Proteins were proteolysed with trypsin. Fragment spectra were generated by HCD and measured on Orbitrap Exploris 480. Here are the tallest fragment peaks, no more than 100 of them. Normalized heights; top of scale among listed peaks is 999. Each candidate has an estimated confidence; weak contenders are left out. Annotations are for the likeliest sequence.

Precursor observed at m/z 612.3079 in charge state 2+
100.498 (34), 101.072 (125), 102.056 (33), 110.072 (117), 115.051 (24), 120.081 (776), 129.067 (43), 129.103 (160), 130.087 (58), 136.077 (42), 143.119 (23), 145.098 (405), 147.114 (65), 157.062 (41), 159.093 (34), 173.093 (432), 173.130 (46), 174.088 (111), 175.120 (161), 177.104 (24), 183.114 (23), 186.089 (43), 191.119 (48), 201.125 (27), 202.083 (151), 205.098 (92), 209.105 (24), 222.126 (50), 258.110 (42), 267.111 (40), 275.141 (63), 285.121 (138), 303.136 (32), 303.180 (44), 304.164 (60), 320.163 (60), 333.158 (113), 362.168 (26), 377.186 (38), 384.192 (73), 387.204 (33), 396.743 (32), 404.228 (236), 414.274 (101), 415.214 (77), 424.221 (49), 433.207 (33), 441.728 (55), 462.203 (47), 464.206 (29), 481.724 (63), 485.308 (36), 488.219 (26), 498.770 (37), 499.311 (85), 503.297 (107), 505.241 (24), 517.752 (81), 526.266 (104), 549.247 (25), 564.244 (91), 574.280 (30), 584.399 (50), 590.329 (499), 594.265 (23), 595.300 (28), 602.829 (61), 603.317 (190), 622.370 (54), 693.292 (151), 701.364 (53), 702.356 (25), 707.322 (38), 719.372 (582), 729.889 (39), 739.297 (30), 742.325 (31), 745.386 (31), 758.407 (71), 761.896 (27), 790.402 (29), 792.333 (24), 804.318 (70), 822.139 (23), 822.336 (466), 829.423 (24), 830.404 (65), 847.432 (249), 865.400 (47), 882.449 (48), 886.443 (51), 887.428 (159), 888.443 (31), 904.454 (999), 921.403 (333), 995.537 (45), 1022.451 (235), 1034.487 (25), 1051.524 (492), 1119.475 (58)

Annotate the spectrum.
{"175.120": "y_1 +R", "303.180": "y_2 +Q", "404.228": "y_3 +T", "503.297": "y_4 +V", "590.329": "y_5 +S", "719.372": "y_6 +E", "847.432": "y_7 +Q", "424.221": "y_7++", "904.454": "y_8 +G", "1051.524": "y_9 +F", "526.266": "y_9++", "173.093": "b_2 +TA", "320.163": "b_3 +F", "377.186": "b_4 +G", "505.241": "b_5 +Q", "387.204": "y_3-NH3", "701.364": "y_6-H2O", "829.423": "y_7-H2O", "830.404": "y_7-NH3", "415.214": "y_7-H2O++", "886.443": "y_8-H2O", "887.428": "y_8-NH3", "517.752": "y_9-NH3++", "488.219": "b_5-NH3", "145.098": "a_2", "173.130": "int. VT-CO", "177.104": "int. FG-CO", "183.114": "int. VT-H2O", "186.089": "int. GQ", "201.125": "int. VT", "205.098": "int. FG", "258.110": "int. QE", "333.158": "int. FGQ", "462.203": "int. FGQE", "101.072": "imm Q", "102.056": "imm E", "120.081": "imm F"}

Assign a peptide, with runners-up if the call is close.
TAFGQESVTQR - confident, 99%